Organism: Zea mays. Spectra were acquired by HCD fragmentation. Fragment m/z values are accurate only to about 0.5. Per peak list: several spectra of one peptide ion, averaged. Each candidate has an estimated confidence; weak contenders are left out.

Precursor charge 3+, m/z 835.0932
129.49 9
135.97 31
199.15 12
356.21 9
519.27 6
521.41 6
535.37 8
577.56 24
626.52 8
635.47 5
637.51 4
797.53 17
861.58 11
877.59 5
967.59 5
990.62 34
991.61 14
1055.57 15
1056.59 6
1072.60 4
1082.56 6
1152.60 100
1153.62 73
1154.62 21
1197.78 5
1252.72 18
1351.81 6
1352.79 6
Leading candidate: LGQHIAQLEYVVPEEYVQTMR [good]
Modified residues: none
Calculated mass: 2502.2577 Da
Cleavages seen: 8 of 20
Ions assigned:
129.49 9 unassigned
135.97 31 imm Y
199.15 12 unassigned
356.21 9 unassigned
519.27 6 y8-H2O++
521.41 6 a5+
535.37 8 y4+
577.56 24 b10++
626.52 8 y10++
635.47 5 unassigned
637.51 4 unassigned
797.53 17 y6+
861.58 11 b8+
877.59 5 unassigned
967.59 5 unassigned
990.62 34 b9+
991.61 14 b9+ iso1
1055.57 15 y8+
1056.59 6 y8+ iso1
1072.60 4 unassigned
1082.56 6 unassigned
1152.60 100 y9+
1153.62 73 y9+ iso1
1154.62 21 unassigned
1197.78 5 unassigned
1252.72 18 b11+
1351.81 6 b12+
1352.79 6 b12+ iso1